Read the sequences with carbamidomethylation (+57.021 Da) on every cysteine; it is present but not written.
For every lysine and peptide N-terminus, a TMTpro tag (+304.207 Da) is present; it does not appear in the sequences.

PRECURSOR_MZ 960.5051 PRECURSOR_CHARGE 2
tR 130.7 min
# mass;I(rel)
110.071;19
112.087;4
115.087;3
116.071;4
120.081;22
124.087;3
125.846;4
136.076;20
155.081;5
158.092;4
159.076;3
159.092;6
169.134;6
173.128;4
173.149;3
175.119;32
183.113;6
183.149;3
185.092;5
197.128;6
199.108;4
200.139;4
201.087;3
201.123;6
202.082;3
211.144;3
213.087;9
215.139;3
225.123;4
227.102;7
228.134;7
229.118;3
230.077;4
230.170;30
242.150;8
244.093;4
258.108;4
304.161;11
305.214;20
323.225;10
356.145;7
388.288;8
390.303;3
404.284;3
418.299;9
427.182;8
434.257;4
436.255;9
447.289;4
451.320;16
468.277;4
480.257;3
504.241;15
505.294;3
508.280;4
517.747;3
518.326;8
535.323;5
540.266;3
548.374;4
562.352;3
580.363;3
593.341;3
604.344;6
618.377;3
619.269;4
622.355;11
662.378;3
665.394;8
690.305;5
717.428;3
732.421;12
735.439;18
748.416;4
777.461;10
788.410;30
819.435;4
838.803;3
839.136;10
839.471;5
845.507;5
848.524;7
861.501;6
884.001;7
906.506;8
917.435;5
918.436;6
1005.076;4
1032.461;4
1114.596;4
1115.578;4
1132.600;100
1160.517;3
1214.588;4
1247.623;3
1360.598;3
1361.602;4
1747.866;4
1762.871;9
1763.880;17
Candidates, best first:
* LN(-nh3)GTDPEEAILSAFR - favoured, 70%
Annotated peaks:
112.087 immonium R-NH3
120.081 immonium F
158.092 y1-NH3
175.119 y1
305.214 cleaved tag
356.145 internal PEE
390.303 a1
418.299 b1
427.182 internal PEEA
480.257 y4
540.266 internal PEEAI
593.341 y5
777.461 y7
788.410 b5
906.506 y8
1114.596 y10-H2O
1115.578 y10-NH3
1132.600 y10
1214.588 b9
1247.623 y11

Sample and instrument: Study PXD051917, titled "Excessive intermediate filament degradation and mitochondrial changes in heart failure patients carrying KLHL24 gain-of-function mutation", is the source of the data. Species: Homo sapiens. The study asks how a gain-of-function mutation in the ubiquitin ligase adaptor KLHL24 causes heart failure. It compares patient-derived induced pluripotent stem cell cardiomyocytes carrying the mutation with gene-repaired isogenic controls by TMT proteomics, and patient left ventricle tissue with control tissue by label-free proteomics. Enzyme: trypsin. Spectra from Orbitrap Exploris 480, fragmentation method HCD.